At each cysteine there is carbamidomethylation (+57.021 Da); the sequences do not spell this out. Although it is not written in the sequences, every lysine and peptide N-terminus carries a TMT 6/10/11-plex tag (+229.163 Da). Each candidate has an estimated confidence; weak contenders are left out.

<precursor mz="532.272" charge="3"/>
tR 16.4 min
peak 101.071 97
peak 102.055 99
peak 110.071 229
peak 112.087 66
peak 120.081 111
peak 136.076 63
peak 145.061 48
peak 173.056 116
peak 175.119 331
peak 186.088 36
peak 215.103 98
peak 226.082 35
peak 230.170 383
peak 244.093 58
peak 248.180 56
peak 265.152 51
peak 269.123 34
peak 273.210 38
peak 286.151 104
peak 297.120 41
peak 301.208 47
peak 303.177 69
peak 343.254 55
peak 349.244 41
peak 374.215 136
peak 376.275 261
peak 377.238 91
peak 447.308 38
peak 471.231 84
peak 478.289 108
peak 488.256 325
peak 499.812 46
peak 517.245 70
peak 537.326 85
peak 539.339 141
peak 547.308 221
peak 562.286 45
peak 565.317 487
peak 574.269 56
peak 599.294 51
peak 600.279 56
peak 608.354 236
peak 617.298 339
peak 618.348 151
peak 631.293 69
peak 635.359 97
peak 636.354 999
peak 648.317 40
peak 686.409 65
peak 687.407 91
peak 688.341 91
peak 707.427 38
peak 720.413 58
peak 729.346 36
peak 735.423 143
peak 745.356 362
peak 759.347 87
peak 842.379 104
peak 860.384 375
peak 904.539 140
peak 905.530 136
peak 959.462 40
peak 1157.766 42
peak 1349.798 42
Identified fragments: 175.119: y(1) +R; 303.177: y(2) +Q; 374.215: y(3) +A; 488.256: y(4) +N; 617.298: y(5) +E; 688.341: y(6) +A; 745.356: y(7) +G; 860.384: y(8) +D; 959.462: y(9) +V; 377.238: b(1) +F; 478.289: b(2) +T; 565.317: b(3) +S; 636.354: b(4) +A; 735.423: b(5) +V; 286.151: y(2)-17; 471.231: y(4)-17; 599.294: y(5)-18; 600.279: y(5)-17; 842.379: y(8)-18; 547.308: b(3)-18; 618.348: b(4)-18; 349.244: a(1); 537.326: a(3); 707.427: a(5); 145.061: int. DG-28; 173.056: int. DG; 186.088: int. NA; 215.103: int. VD; 226.082: int. EN-18; 244.093: int. EN; 101.071: imm(Q); 102.055: imm(E); 112.087: imm(R-17); 120.081: imm(F); 230.170: whole tag
Possible peptides: {"FTSAVDGAENAQR": "99%"}
Modifications: only the fixed ones
Matched intensity: 71%
Backbone bonds with an ion: 12 of 12
From protein: CAP-Gly domain-containing linker protein 1 (CLIP1, O42184)
Protein's organism: Gallus gallus

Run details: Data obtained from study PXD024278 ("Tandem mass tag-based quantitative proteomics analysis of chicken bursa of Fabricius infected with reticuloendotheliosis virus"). The specimen is from Gallus gallus. Recorded for this sample: strain: specific-pathogen-free chicken; material: bursa of Fabricius; fraction: 5. The protease used was trypsin. The instrument was Q Exactive Plus, and the fragmentation method was HCD.